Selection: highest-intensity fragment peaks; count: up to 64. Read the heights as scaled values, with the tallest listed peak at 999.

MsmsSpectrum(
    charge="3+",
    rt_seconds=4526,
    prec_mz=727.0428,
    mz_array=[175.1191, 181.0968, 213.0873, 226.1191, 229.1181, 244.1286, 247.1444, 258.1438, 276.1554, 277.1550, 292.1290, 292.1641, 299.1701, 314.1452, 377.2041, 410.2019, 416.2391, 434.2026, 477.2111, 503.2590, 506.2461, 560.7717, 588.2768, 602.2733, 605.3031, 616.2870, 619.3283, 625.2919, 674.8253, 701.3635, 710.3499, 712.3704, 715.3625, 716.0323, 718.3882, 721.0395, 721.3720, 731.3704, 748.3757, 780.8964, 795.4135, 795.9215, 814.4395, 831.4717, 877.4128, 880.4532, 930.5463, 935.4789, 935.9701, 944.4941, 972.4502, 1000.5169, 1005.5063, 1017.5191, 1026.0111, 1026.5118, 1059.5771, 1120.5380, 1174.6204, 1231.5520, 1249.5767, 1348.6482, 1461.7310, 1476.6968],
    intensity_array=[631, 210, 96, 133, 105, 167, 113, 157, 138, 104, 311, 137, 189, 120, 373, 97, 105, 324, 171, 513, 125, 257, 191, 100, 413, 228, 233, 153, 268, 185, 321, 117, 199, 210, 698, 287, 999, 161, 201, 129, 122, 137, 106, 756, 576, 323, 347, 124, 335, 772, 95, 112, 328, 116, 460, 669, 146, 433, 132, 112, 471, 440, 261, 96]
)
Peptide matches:
  KYQNAIIVEDKEELETEK - 99%
Precursor error: +0.4 ppm
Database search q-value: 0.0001
Protein's organism: Saccharomyces cerevisiae
Neutral mass: 2178.107 Da
Order not fixed by the main ion series: N4-A5, E17-K18
Peaks accounted for: 721.3720 [parent-NH3+++]; 831.4717 [b(7)]; 718.3882 [b(6)]; 1026.5118 [y(17)++ isotope]; 877.4128 [y(7)]; 503.2590 [y(8)++]; 1249.5767 [y(10)]; 1026.0111 [y(17)++]; 1348.6482 [y(11)]; 1120.5380 [y(9)]; 605.3031 [b(5)]; 377.2041 [y(3)]; 930.5463 [b(8)]; 935.9701 [y(16)-NH3++]; 1005.5063 [y(8)]; 880.4532 [y(15)++]; 292.1290 [internal YQ]; 721.0395 [parent-H2O+++]; 674.8253 [y(11)++]; 1461.7310 [y(12)]; 560.7717 [y(9)++]; 619.3283 [y(5)]; 616.2870 [y(10)-H2O++]; 748.3757 [y(6)]; 588.2768 [b(5)-NH3]; 299.1701 [internal NAI]; 701.3635 [b(6)-NH3]; 477.2111 [internal YQNA]; 244.1286 [internal DK]; 731.3704 [y(12)++]; 258.1438 [y(2)-H2O]; 625.2919 [y(10)++]; 1059.5771 [b(9)]; 276.1554 [y(2)]; 292.1641 [b(2)]; 1174.6204 [b(10)]; 780.8964 [b(13)++]; 506.2461 [y(4)]; 935.4789 [y(16)-H2O++]; 314.1452 [internal QNA]; 814.4395 [b(7)-NH3]; 229.1181 [internal VE]; 416.2391 [b(7)++]

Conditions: Biological source: Saccharomyces cerevisiae. FLAG-tagged Xrn1 interactome affinity purified from yeast, separated by SDS-PAGE, in-gel trypsin digestion, LC-MS/MS on Q Exactive. Experimental condition: treatment: anti-FLAG pull-down (bait Xrn1-FLAG); extract: SDS-PAGE in-gel tryptic digest. Enzyme: trypsin. MS/MS on Q Exactive, fragmentation by HCD.